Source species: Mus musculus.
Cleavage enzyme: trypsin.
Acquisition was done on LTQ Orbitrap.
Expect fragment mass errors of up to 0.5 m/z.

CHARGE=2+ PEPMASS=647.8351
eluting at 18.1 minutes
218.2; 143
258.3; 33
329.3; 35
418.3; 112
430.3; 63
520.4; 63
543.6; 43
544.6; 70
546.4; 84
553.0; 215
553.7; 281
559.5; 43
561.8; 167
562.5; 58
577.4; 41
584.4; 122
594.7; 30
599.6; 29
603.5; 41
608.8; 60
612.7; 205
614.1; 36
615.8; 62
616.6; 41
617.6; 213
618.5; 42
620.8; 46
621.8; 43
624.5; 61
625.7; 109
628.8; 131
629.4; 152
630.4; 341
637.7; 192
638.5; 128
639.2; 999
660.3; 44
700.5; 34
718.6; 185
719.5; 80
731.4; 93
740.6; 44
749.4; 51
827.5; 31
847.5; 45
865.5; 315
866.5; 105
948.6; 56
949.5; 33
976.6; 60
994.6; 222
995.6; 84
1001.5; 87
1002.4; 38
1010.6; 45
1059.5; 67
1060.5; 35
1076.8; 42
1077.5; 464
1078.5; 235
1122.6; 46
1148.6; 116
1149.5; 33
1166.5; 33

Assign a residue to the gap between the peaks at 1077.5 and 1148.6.
The separation is 71.1, consistent with alanine (A) at residue mass 71.0.

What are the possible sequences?
ATQEFTAKAEAK (confidence 99%)

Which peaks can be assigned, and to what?
  218.2 y2
  329.3 y3-H2O
  418.3 y4
  430.3 b4
  546.4 y5
  553.0 y10-H2O^2
  561.8 y10^2
  577.4 b5
  612.7 y11^2
  639.2 parent-H2O^2
  660.3 b6-H2O
  700.5 y7-H2O
  718.6 y7
  719.5 y7 13C
  731.4 b7-H2O
  749.4 b7
  847.5 y8-H2O
  865.5 y8
  866.5 y8 13C
  948.6 b9
  949.5 b9 13C
  976.6 y9-H2O
  994.6 y9
  995.6 y9 13C
  1059.5 b10-H2O
  1077.5 b10
  1078.5 b10 13C
  1122.6 y10
  1148.6 b11
  1149.5 b11 13C

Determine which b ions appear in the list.
b4, b5, b7, b9, b10 and b11.

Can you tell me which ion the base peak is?
The annotation at m/z 639.2 is parent-H2O^2, which stands for the whole peptide after loss of water.

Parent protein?
N-acetylneuraminate lyase (Npl, Q9DCJ9), residues 288 to 299.

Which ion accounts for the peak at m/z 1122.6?
m/z 1122.6 is labelled y10, which refers to the last 10 residues (QEFTAKAEAK), charge 1+.